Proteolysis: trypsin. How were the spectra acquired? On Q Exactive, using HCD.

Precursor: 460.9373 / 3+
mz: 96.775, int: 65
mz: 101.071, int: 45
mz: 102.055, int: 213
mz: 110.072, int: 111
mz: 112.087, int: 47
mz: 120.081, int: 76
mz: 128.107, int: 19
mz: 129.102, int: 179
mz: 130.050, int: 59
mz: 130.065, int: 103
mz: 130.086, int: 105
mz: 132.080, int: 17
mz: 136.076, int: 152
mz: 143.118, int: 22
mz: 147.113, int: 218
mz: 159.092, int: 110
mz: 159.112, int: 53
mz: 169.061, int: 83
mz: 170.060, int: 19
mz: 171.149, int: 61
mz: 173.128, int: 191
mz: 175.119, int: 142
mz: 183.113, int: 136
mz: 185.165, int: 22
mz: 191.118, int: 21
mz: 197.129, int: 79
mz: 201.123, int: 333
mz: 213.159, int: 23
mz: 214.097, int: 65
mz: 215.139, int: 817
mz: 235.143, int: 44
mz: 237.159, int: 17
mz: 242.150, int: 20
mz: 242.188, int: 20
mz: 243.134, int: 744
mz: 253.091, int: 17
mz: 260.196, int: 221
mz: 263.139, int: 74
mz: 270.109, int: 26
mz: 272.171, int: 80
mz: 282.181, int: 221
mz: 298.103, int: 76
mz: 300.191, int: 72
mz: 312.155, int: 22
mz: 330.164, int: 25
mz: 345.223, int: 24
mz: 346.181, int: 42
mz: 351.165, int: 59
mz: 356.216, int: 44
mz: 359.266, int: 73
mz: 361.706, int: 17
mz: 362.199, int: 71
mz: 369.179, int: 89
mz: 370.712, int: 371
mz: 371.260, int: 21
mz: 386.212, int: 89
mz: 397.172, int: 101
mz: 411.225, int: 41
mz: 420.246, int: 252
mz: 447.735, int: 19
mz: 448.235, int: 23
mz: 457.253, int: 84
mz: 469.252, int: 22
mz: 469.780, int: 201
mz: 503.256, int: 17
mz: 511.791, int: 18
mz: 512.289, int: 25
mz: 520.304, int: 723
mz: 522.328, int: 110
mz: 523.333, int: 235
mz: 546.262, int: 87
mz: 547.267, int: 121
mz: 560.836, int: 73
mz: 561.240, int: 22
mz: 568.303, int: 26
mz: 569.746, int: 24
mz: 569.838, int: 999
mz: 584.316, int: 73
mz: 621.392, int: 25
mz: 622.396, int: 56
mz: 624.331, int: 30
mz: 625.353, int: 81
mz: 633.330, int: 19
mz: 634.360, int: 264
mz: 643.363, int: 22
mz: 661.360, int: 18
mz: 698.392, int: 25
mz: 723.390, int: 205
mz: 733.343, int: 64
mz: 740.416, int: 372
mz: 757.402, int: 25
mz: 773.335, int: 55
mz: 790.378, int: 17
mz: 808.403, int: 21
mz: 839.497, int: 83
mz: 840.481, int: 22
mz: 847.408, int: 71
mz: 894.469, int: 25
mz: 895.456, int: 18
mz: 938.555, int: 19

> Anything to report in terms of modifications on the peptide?
Modifications to report: none.

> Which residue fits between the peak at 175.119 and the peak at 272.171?
The match is proline (P): gap 97.052, residue mass 97.053.

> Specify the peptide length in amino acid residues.
Residues: 12.

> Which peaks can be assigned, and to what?
175.119 [y1], 272.171 [y2], 643.363 [y5], 740.416 [y6], 370.712 [y6(2+)], 420.246 [y7(2+)], 938.555 [y8], 469.780 [y8(2+)], 520.304 [y9(2+)], 569.838 [y10(2+)], 634.360 [y11(2+)], 243.134 [b2], 625.353 [y5-18], 723.390 [y6-17], 361.706 [y6-18(2+)], 362.199 [y6-17(2+)], 511.791 [y9-17(2+)], 560.836 [y10-18(2+)], 215.139 [a2], 173.128 [int VT-28], 183.113 [int VT-18], 197.129 [int VP], 201.123 [int VT], 282.181 [int VTV-18], 300.191 [int VTV], 312.155 [int EVT-18], 330.164 [int EVT], 469.252 [int PTNR], 102.055 [imm E], 112.087 [imm R-17]

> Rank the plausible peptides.
1. LEVTVVPTNRPR 99%

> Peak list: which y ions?
y1, y2, y5, y6, y7, y8, y9, y10 and y11.

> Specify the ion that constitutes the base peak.
m/z 569.838 represents y10(2+), namely the last 10 residues (VTVVPTNRPR), charge 2+.

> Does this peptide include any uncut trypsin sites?
No missed sites.

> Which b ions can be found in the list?
b2.